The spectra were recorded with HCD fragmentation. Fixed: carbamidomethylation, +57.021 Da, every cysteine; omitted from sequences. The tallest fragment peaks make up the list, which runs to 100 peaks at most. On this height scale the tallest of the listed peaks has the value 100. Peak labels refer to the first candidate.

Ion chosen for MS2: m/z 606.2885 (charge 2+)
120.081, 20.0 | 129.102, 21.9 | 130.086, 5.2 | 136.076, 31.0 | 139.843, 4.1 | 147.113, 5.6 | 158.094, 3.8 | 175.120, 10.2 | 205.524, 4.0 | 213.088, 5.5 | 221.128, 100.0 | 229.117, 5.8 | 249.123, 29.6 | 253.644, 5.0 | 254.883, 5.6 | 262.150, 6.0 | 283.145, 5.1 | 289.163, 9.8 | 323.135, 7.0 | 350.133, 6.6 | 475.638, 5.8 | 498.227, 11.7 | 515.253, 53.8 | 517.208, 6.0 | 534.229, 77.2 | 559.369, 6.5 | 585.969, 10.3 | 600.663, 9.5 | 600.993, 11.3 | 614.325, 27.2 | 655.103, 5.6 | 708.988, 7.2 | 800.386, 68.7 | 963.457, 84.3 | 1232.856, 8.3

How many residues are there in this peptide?
It contains 10 residues.

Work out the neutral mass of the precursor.
Mass (neutral) 1210.562 Da, computed as (m/z − 1.00728) × 2.

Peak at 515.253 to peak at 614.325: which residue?
Observed 99.072, residue mass 99.068, matched to valine (V).

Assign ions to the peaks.
120.081: imm F | 136.076: imm Y | 158.094: y(1)-NH3 | 175.120: y(1) | 221.128: a(2) | 229.117: internal-EV | 249.123: b(2) | 289.163: y(2) | 350.133: internal-YGE | 498.227: y(4)-NH3 | 515.253: y(4) | 614.325: y(5) | 800.386: y(7) | 963.457: y(8)

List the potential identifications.
1. TFYGEVPENR	0.99

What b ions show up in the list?
b2.

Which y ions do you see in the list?
y1, y2, y4, y5, y7 and y8.

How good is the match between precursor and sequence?
theoretical_mz=606.2882; error=+0.5 ppm.

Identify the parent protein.
Cadherin-2 (CDH2, P19022), residues 386 to 395.